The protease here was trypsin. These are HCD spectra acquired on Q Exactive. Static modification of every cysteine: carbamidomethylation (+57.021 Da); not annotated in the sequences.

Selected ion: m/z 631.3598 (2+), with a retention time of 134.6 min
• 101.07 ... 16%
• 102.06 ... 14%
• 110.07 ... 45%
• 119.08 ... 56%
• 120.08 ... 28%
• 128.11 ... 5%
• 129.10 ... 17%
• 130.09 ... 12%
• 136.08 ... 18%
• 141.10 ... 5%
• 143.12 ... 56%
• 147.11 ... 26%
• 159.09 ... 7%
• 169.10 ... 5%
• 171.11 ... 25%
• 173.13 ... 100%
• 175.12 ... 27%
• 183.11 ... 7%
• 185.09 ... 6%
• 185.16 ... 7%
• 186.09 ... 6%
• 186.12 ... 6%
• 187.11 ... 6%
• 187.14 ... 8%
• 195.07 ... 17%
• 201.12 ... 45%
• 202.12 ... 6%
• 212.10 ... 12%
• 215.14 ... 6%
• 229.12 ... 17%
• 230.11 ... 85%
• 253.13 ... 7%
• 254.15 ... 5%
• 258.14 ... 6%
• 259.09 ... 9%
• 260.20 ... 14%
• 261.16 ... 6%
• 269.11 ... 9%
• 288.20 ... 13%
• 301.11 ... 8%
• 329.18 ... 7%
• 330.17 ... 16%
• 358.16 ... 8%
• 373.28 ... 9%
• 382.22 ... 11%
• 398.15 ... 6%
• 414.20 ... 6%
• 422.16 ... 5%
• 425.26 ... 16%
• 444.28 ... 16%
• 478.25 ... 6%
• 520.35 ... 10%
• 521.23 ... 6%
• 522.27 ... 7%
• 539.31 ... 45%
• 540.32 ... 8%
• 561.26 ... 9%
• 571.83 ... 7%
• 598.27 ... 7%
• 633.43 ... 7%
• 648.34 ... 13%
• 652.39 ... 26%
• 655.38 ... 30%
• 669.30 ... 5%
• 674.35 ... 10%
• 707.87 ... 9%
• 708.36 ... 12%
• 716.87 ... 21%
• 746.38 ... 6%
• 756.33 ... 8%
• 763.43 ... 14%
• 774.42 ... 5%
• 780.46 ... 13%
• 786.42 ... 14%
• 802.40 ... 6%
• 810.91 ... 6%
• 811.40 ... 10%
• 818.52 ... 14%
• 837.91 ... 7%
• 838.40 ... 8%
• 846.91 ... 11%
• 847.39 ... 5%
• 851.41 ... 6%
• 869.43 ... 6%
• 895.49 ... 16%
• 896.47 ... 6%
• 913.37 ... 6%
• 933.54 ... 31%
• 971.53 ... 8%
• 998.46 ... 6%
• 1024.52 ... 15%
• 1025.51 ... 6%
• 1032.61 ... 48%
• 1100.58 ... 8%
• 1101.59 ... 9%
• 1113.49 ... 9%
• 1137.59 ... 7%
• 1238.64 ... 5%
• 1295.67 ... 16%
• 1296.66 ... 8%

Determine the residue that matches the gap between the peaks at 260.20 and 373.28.
The residue mass of leucine or isoleucine (L/I) is 113.08, which matches the gap of 113.08.

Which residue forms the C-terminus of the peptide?
Lysine (K).

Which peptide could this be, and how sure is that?
1. TQVDGQLFLIK (confidence 99%)

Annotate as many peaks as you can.
y1 147.11
y2 260.20
y3 373.28
y4 520.35
y5 633.43
y7 818.52
y8 933.54
y9 1032.61
b2 230.11
b3 329.18
y1-H2O 129.10
y1-NH3 130.09
y10-H2O²⁺ 571.83
b2-H2O 212.10
a2 202.12
internal-DGQ 301.11
internal-DGQL 414.20
imm(Q) 101.07
imm(F) 120.08

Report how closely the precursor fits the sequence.
Computed m/z 631.3612, giving -2.2 ppm error.